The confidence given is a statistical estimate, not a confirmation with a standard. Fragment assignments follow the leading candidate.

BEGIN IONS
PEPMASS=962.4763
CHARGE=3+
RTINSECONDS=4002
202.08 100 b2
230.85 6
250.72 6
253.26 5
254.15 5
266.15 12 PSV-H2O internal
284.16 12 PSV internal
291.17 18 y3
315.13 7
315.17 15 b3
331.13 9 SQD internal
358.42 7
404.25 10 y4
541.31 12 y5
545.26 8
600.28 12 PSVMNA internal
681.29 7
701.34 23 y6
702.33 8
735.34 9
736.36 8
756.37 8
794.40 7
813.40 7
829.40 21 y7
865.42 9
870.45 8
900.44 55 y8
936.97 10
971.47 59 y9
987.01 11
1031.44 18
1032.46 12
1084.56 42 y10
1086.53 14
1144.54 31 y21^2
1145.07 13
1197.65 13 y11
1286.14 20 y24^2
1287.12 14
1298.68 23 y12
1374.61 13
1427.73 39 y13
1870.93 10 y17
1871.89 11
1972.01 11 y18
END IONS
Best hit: SNLPSVMNATSQDIETLLAAQC[+57.0215]HLGSK (confidence 0.99)
Modifications: carbamidomethylation on C22
Formula: C120H201N35O43S2
Calculated monoisotopic mass: 2884.4059 Da
Precursor error: +0.4 ppm
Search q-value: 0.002
Protein match: Small ribosomal subunit protein uS2 (RPS0, A0A2H3HG08)
Residues: 4-30
Species: Gibberella zeae
Measured neutral mass: 2884.407 Da
Peptide ends: one end was not made by the enzyme
Residues the ladder does not order: S1-N2, P4-V6, M7-A9, S11-I14, G25-K27

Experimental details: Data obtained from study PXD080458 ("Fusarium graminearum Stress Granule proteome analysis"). The specimen is from Fusarium graminearum. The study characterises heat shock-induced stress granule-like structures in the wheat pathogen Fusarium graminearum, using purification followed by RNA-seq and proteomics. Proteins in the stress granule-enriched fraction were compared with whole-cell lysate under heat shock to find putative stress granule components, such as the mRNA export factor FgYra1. Sample conditions: extract: stress granule-enriched fraction. The protein sample was treated with trypsin for digestion. Data were collected on Q Exactive.